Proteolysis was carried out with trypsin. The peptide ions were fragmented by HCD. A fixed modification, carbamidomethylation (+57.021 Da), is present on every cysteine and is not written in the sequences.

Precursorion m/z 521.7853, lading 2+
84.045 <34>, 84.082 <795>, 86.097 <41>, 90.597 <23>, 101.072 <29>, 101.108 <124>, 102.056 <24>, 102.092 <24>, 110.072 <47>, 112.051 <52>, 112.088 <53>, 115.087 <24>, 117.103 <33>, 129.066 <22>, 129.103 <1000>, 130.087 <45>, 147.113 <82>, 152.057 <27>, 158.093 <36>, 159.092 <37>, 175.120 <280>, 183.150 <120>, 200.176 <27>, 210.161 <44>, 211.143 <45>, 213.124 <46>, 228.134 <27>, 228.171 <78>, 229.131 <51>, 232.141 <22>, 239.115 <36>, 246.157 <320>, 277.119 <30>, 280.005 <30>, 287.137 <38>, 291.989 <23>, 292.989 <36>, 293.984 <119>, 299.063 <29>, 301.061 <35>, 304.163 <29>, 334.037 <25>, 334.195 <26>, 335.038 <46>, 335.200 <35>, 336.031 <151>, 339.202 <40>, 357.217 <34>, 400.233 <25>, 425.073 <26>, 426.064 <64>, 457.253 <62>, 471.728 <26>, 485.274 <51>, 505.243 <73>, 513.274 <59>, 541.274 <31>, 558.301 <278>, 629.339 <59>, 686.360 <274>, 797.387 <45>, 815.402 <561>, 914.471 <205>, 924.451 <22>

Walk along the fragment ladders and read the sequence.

Neutral precursor mass: 1041.556 Da, from m/z 521.7853 at charge 2+.

y ions read from the C-terminal end; the starting point is water plus a proton (19.018):
y1 175.120: +156.102 = R
y2 232.141: +57.021 = G
y? 558.301: +326.160 = residues not identified by this step
y? 629.339: +71.038 = A
y? 686.360: +57.021 = G
y? 815.402: +129.042 = E
y? 914.471: +99.069 = V
Step from the last y ion to MH+: 128.09 = K

b ladder, read from the N-terminal end, beginning with a proton (1.007):
b2 228.171: +227.164 = a gap that fits K + V (order open)
b3 357.217: +129.046 = E
b? 485.274: +128.057 = a gap that fits Q, or A + G (order open)

These steps get as far as KVEGA[326.160 Da]GR, leaving the gaps open.

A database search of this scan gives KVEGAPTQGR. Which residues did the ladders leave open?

PTQ accounts for the 326.160 gap (calc. 326.159).
Peptide mass: 1041.557 Da (calculated).

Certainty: near certain, 99%
Identified fragments: 84.082 is imm K-17, 815.402 is y8, 175.120 is y1, 558.301 is y5, 686.360 is y7, 914.471 is y9, 101.108 is a1, 228.171 is b2, 629.339 is y6, 513.274 is prec-17(2+), 112.088 is imm R-17, 485.274 is b5, 211.143 is b2-17, 797.387 is y8-18, 210.161 is b2-18, 339.202 is b3-18, 287.137 is internal TQG, 158.093 is y1-17, 84.045 is imm E-18, 357.217 is b3, 541.274 is y5-17, 101.072 is imm Q, 200.176 is a2, 102.056 is imm E, 232.141 is y2